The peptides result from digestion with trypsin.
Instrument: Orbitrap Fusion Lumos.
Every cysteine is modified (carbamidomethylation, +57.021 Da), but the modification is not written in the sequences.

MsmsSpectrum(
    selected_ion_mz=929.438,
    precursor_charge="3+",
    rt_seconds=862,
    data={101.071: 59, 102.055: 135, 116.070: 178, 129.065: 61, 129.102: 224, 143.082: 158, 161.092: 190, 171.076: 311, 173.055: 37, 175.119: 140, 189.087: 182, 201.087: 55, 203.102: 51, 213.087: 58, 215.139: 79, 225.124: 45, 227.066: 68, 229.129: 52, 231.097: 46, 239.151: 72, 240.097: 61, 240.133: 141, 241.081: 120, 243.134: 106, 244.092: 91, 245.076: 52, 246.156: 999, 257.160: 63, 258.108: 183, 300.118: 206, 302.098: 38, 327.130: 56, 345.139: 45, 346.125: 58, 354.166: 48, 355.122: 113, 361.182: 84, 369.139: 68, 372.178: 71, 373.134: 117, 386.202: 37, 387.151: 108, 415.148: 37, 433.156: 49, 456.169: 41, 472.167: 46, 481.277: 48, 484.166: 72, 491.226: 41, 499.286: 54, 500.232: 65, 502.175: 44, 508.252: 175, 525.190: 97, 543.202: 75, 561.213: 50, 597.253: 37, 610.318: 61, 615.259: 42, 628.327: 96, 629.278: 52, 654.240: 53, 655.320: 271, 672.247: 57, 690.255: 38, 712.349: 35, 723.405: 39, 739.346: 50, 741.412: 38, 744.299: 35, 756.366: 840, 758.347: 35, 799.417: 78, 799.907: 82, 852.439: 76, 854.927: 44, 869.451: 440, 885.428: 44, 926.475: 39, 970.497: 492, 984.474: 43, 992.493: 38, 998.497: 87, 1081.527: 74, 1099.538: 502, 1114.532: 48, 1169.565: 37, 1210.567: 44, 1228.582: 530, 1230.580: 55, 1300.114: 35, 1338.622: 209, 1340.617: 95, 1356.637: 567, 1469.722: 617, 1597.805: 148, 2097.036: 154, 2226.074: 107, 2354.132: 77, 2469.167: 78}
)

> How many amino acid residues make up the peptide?
The peptide is 24 residues long.

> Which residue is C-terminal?
Arginine, R.

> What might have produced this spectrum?
#1 STEDGAELEEQKLQEETITFFDAR: 0.99

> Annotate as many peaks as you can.
175.119 y1+
246.156 y2+
361.182 y3+
508.252 y4+
655.320 y5+
756.366 y6+
869.451 y7+
970.497 y8+
1099.538 y9+
1228.582 y10+
1356.637 y11+
1469.722 y12+
1597.805 y13+
799.417 y13++
992.493 y16++
2097.036 y17+
2226.074 y18+
2354.132 y20+
2469.167 y21+
189.087 b2+
433.156 b4+
561.213 b6+
690.255 b7+
229.129 y2-NH3+
491.226 y4-NH3+
739.346 y6-NH3+
1081.527 y9-H2O+
1210.567 y10-H2O+
1338.622 y11-H2O+
854.927 y14-NH3++
171.076 b2-H2O+
300.118 b3-H2O+
415.148 b4-H2O+
472.167 b5-H2O+
543.202 b6-H2O+
672.247 b7-H2O+
161.092 a2+
129.065 GA internal
173.055 DG internal
201.087 AE internal
203.102 TE-CO internal
213.087 TE-H2O internal
215.139 TI internal
225.124 EL-H2O internal
227.066 ED-H2O internal
231.097 TE internal
240.097 EQ-H2O internal
243.134 EL internal
244.092 DGA internal
245.076 ED internal
257.160 QK internal
258.108 EQ internal
302.098 EDG internal
346.125 TED internal
354.166 ELE-H2O internal
369.139 EEQ-H2O internal
372.178 ELE internal
373.134 EDGA internal
386.202 EQK internal
387.151 EEQ internal
499.286 EQKL internal
500.232 LEEQ internal
101.071 Imm-Q
102.055 Imm-E

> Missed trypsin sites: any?
1 skipped, after K12.

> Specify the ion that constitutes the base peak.
The ion y2+ accounts for m/z 246.156: the last 2 residues (AR), charge 1+.

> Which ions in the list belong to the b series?
b2, b4, b6 and b7.

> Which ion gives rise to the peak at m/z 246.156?
At m/z 246.156: y2+, corresponding to the last 2 residues (AR), charge 1+.